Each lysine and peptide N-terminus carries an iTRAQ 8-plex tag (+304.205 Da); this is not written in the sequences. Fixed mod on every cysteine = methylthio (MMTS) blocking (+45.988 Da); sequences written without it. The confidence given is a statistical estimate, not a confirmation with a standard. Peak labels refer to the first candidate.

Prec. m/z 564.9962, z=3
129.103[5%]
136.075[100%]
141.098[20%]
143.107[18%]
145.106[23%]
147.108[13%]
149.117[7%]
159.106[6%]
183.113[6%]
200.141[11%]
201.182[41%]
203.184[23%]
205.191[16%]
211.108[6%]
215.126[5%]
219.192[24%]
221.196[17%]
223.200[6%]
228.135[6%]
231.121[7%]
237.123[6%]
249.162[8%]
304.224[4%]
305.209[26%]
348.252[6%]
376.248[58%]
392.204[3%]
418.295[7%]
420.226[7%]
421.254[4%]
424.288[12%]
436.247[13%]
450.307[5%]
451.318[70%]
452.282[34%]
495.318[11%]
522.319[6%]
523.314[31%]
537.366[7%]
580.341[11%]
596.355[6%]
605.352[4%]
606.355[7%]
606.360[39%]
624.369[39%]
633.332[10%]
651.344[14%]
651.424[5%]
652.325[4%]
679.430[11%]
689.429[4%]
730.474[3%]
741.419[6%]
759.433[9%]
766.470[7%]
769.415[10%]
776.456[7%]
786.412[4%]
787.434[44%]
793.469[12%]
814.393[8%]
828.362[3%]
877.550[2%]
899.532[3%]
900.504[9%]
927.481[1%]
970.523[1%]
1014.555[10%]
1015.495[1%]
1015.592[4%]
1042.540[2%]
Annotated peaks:
y1 451.318
y3 679.430
y4 793.469
b1 376.248
b2 523.314
b3 624.369
b4 787.434
b5 900.504
b6 1014.555
y4-NH3 776.456
b3-H2O 606.355
b4-H2O 769.415
a1 348.252
a2 495.318
a4 759.433
internal IN-CO 200.141
internal IN 228.135
Y immonium 136.075
Plausible peptides: {"AFTYINLDK": "99%"}
PTMs: only the fixed ones; Elemental formula: C65[13C]14H125N17[15N]2O21; Calculated mass: 1691.9708 Da; Explained intensity: 46%; Backbone bonds with an ion: 7 of 8; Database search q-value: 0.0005; Source protein: Transferrin receptor protein 1 (TFRC, P02786); Residues: 478-486; Neutral mass: 1691.967 Da; Stretches of unproven order: L7-D8

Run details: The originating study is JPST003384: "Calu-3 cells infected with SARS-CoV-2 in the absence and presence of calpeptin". Taxonomy: Homo sapiens. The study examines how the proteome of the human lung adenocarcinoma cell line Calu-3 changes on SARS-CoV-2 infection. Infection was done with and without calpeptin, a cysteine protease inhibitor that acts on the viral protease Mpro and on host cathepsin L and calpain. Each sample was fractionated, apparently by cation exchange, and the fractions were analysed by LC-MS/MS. Experimental condition: strain: Calu-3; material: cells. The proteins were cleaved with trypsin. Mass spectrometer: TripleTOF 5600.